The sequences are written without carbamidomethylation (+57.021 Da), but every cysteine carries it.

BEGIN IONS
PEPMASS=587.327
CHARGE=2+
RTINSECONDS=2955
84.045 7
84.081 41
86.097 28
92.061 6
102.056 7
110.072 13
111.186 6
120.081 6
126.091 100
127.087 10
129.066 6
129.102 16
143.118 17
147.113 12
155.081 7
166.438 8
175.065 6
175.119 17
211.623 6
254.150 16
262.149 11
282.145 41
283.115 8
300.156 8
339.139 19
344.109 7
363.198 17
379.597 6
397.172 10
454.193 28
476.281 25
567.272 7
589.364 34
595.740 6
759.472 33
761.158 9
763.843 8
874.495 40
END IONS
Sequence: EK[Acetyl]DGLILTSR
Confidence: very strong, 99%
Other possibilities: n/a
PTMs: acetylation on K2
Chemical formula: C50H88N14O18
Cleavages seen: 7 of 9
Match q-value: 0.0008
Organism: Homo sapiens
Measured neutral mass: 1172.639 Da
Stretches of unproven order: E1-K2, G4-L5
Interpreted peaks: 175.119 y1, 262.149 y2, 363.198 y3, 476.281 y4, 589.364 y5, 759.472 y7, 874.495 y8, 300.156 b2, 282.145 b2-H2O, 397.172 b3-H2O, 454.193 b4-H2O, 567.272 b5-H2O, 102.056 a1, 84.045 imm. E-H2O, 86.097 imm. L/I, 126.091 imm. K(ac)-NH3, 143.118 imm. K(ac)

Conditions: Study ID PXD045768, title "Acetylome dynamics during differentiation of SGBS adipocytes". Sample source (organism): Homo sapiens. Sample conditions: strain: SGBS; material: differentiating adipocytes (cells); treatment: adipogenic differentiation; extract: acetyl-lysine immunoaffinity enriched peptides. Peptides were generated by digestion with trypsin. Data were collected on Q Exactive HF.